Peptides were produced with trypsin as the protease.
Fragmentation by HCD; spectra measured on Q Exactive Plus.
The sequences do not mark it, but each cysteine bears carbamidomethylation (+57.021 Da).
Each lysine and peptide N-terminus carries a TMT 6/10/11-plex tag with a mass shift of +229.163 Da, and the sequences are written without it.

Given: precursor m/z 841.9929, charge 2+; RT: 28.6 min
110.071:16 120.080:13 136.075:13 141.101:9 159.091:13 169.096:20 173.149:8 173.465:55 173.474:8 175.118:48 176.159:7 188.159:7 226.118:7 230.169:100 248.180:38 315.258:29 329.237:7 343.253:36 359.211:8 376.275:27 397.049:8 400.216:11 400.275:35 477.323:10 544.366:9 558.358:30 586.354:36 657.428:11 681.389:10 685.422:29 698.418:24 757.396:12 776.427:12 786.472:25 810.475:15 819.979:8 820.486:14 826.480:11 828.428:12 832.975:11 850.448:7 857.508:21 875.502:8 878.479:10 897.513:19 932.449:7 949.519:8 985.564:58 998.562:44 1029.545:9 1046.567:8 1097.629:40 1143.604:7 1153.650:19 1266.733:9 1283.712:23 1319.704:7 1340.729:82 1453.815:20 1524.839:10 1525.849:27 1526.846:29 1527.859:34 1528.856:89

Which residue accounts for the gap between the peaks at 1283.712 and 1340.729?
The gap equals 57.017 and corresponds to glycine (G), which has a residue mass of 57.021.

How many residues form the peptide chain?
The peptide is 13 residues long.

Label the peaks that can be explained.
y1	175.118
y6	698.418
y7	826.480
y8	897.513
y9	998.562
y10	1097.629
y11	1283.712
y12	1340.729
b1	343.253
b2	400.275
b3	586.354
b4	685.422
b5	786.472
b6	857.508
b7	985.564
b9	1153.650
b10	1266.733
y3-NH3	400.216
y6-NH3	681.389
a1	315.258
a3	558.358
a4	657.428
int. PA-CO	141.101
int. PA	169.096
int. QP	226.118
immonium W	159.091
tag ion	230.169

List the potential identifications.
* LGWVTAQPAIIER: 99%

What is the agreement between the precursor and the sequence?
Taking 841.9932 as the calculated m/z, the error equals -0.3 ppm.